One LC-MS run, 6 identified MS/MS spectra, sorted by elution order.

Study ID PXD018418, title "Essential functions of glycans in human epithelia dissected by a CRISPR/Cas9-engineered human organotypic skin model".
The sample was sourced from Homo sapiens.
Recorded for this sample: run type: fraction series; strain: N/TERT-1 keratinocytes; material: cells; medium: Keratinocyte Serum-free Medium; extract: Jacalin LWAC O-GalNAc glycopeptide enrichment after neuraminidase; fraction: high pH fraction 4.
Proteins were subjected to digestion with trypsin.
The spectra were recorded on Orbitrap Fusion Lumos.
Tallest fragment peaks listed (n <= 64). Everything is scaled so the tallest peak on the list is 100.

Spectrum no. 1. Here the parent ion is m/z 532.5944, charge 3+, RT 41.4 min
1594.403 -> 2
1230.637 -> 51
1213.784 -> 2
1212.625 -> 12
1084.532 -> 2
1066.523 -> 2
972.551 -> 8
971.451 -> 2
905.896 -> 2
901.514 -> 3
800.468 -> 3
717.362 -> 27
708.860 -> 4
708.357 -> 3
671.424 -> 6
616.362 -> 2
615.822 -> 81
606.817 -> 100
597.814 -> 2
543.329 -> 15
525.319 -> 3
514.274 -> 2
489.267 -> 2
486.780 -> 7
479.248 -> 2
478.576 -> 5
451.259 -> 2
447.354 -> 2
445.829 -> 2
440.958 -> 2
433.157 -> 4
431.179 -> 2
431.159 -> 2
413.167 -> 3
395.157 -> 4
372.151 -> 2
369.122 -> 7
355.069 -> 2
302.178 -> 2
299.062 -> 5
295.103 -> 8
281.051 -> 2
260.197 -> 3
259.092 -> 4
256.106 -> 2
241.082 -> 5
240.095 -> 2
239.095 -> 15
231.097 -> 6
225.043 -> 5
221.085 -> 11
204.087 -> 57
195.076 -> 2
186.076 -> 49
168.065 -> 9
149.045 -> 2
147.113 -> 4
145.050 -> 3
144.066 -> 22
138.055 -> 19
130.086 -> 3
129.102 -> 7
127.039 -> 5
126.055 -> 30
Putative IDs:
1) EEAT[Glycan:O-HexNAc1Hex1]EKPWLK, probability 0.90
Mods: O-linked sugar of composition HexNAc1Hex1 on T4
Neutral mass: 1594.761 Da
Stretches of unproven order: P7-W8
Ion assignments:
129.102,y1-18
130.086,y1-17
138.055,ox HexNAc fragment
144.066,ox HexNAc fragment
147.113,y1
168.065,ox HexNAc-2H2O
186.076,ox HexNAc-H2O
204.087,ox HexNAc
231.097,a2
241.082,b2-18
259.092,b2
260.197,y2
413.167,b4-18
431.179,b4
451.259,y7(2+)
478.576,Y1(3+)
486.780,y8(2+)
525.319,y4-18
543.329,y4
615.822,Y0(2+)
671.424,y5
717.362,Y1(2+)
800.468,y6
901.514,y7
971.451,b8
972.551,y8
1066.523,b9-18
1084.532,b9
1230.637,Y0

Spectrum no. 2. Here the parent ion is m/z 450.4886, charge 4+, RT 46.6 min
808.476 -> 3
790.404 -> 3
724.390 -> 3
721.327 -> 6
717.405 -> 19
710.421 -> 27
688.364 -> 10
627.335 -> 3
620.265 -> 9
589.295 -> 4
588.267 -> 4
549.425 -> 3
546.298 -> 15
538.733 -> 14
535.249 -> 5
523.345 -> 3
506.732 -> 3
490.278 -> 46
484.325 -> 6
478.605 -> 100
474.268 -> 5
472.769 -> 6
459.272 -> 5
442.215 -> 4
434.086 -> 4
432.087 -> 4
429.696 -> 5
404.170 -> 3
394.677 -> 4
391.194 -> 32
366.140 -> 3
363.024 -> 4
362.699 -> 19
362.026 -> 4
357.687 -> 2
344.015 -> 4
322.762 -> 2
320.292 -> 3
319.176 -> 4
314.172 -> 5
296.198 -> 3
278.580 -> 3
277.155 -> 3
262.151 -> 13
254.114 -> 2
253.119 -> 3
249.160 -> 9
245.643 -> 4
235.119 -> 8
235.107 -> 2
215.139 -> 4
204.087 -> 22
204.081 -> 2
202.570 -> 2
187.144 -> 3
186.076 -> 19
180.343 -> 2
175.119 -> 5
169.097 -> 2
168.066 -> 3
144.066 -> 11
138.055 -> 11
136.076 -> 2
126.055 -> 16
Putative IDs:
1) LRLT[Glycan:O-HexNAc1Hex1]PEPHPAFR, probability 0.90
Mods: O-linked sugar of composition HexNAc1Hex1 on T4
Neutral mass: 1797.925 Da
Stretches of unproven order: L1-T4, P5-E6, P9-F11
Ion assignments:
138.055,ox HexNAc fragment
144.066,ox HexNAc fragment
168.066,ox HexNAc-2H2O
169.097,PA internal
175.119,y1
186.076,ox HexNAc-H2O
187.144,LT-28 internal
204.087,ox HexNAc
215.139,LT internal
235.119,PH internal
245.643,y4(2+)
314.172,y5(2+)
362.699,y6(2+)
366.140,ox HexHexNAc
472.769,b8(2+)
478.605,Y0(3+)
484.325,b4
490.278,y4
546.298,Y1(3+)
627.335,y5
710.421,b6
717.405,Y0(2+)
724.390,y6

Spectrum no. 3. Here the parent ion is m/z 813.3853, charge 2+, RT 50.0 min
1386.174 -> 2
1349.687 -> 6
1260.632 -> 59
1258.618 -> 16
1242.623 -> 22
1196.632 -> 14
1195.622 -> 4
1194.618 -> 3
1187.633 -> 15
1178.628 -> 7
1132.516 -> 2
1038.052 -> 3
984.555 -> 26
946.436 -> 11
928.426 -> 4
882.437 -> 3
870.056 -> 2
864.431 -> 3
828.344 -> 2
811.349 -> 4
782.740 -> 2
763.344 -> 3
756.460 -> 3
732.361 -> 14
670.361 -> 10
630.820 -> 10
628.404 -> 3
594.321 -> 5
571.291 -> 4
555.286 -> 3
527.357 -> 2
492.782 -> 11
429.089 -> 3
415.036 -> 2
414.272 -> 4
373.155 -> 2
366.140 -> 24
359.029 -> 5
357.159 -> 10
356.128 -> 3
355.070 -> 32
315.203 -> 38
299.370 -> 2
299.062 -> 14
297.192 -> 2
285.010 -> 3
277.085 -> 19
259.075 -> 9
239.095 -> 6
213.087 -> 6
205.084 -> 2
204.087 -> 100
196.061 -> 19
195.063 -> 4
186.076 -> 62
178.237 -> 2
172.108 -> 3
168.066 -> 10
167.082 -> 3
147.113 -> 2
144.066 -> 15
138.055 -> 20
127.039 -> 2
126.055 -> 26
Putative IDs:
1) EM[Oxidation]PMQT[Glycan:O-HexNAc1Hex1]LVPAK, probability 0.90
Mods: oxidation on M2 and O-linked sugar of composition HexNAc1Hex1 on T6
Neutral mass: 1624.756 Da
Stretches of unproven order: E1-M2, P3-M4, P9-A10
Ion assignments:
138.055,ox HexNAc fragment
144.066,ox HexNAc fragment
147.113,y1
168.066,ox HexNAc-2H2O
186.076,ox HexNAc-H2O
204.087,ox HexNAc
213.087,b2-64
259.075,b2-18
277.085,b2
297.192,y3-18
315.203,y3
356.128,b3-18
357.159,PMQ internal
366.140,ox HexHexNAc
414.272,y4
492.782,y9(2+)
527.357,y5
571.291,PMQTL internal
628.404,y6
630.820,Y0(2+)
670.361,PMQTLV internal
732.361,Y1(2+)
756.460,y7
882.437,b8-64
928.426,b8-18
946.436,b8
984.555,y9
1260.632,Y0

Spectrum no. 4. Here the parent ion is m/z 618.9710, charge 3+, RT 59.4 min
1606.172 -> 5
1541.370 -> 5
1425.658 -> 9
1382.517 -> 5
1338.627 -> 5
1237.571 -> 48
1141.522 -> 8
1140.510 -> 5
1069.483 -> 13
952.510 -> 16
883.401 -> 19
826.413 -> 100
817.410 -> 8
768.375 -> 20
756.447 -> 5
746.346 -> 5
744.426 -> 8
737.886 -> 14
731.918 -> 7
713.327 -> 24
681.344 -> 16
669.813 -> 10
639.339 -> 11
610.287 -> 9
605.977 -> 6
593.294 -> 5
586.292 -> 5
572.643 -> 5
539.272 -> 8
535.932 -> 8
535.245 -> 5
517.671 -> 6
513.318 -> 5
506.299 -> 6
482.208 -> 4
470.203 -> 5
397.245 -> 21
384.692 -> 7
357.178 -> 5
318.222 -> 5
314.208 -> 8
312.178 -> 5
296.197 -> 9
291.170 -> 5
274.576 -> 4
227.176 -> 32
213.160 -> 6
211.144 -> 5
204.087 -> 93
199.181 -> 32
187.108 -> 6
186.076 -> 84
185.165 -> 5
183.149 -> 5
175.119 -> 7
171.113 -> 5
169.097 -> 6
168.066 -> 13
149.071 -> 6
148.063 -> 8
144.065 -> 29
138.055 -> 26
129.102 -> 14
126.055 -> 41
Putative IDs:
1) LLSTPAWDSPANSHR with O-linked sugar of composition HexNAc1 (+203.079 Da); the site is not settled, probability 0.90
Neutral mass: 1853.891 Da
Ion assignments:
138.055,ox HexNAc fragment
144.065,ox HexNAc fragment
168.066,ox HexNAc-2H2O
169.097,PA internal
175.119,y1
186.076,ox HexNAc-H2O
199.181,a2
204.087,ox HexNAc
227.176,b2
296.197,b3-18
312.178,y2
314.208,b3
357.178,STPA internal
384.692,y7(2+)
397.245,b4-18
470.203,PAWD internal
535.245,y9(2+)
610.287,y11-18(2+)
669.813,y12(2+)
681.344,y6
713.327,y13(2+)
768.375,y7
826.413,Y0(2+)
883.401,y8
1069.483,y9
1140.510,y10
1237.571,y11
1338.627,y12
1425.658,y13

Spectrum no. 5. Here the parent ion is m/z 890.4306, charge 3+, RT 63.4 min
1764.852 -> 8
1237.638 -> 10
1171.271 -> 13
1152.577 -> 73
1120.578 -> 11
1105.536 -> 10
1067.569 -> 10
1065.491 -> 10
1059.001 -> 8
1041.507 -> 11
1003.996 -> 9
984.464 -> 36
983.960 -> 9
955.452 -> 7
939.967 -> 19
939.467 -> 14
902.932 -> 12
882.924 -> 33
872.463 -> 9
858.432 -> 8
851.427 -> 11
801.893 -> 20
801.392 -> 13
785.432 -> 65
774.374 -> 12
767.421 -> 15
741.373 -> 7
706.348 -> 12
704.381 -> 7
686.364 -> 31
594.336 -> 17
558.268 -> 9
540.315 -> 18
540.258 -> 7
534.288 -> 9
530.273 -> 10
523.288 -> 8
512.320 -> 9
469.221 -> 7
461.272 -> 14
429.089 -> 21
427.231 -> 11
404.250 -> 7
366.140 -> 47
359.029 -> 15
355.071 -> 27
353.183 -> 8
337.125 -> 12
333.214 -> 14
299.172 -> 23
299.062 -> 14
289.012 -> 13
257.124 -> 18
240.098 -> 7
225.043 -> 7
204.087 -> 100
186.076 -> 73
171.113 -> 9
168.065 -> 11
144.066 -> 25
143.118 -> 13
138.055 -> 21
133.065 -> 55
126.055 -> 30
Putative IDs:
1) GIQQLYGGESGFPTKM[Oxidation]PPQPR and O-linked sugar of composition HexNAc1Hex1 (+365.132 Da), position not fixed by the fragments, probability 0.90
Neutral mass: 2668.270 Da
Ion assignments:
138.055,ox HexNAc fragment
143.118,a2
144.066,ox HexNAc fragment
168.065,ox HexNAc-2H2O
171.113,b2
186.076,ox HexNAc-H2O
204.087,ox HexNAc
257.124,QQ internal
299.172,b3
366.140,ox HexHexNAc
427.231,b4
512.320,a5
523.288,b5-17
534.288,y9(2+)
540.315,b5
594.336,y5
741.373,y6
801.392,y15(2+)
801.893,y15(2+) isotope
882.924,y16(2+)
939.467,y17(2+)
939.967,y17(2+) isotope
1067.569,y9
1152.577,Y0(2+)
1764.852,y16

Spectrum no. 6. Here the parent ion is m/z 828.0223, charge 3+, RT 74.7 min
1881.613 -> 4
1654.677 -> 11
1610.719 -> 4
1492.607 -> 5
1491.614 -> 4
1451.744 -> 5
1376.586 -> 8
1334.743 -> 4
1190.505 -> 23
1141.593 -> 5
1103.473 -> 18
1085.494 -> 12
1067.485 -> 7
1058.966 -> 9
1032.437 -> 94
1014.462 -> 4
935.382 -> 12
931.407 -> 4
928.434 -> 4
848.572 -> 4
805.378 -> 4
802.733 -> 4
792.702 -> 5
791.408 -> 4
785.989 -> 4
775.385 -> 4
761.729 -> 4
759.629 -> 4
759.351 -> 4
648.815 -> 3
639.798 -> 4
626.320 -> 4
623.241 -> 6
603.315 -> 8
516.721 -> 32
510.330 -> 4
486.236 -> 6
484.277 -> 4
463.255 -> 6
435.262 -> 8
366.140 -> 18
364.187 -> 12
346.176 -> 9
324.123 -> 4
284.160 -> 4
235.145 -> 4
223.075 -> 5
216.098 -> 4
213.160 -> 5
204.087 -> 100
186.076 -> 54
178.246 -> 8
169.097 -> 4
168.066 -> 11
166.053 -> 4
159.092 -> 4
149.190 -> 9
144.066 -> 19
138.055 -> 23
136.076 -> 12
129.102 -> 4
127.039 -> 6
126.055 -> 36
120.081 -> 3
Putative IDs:
1) LSYVYDWSAPPSQC[Carbamidomethyl]C[Carbamidomethyl]QR with O-linked sugar of composition HexNAc1Hex1 (+365.132 Da) (unlocalised), probability 0.90
Neutral mass: 2481.045 Da
Ion assignments:
136.076,imm(Y)
138.055,ox HexNAc fragment
144.066,ox HexNAc fragment
159.092,imm(W)
168.066,ox HexNAc-2H2O
169.097,AP internal
186.076,ox HexNAc-H2O
204.087,ox HexNAc
216.098,SQ internal
346.176,b3-18
364.187,b3
366.140,ox HexHexNAc
435.262,a4
463.255,b4
516.721,y8(2+)
623.241,y4
626.320,b5
935.382,y7
1014.462,b8
1032.437,y8
1058.966,Y0(2+)
1067.485,b9-18
1085.494,b9
1103.473,y9
1190.505,y10
1376.586,y11
1491.614,y12
1492.607,y12 isotope
1654.677,y13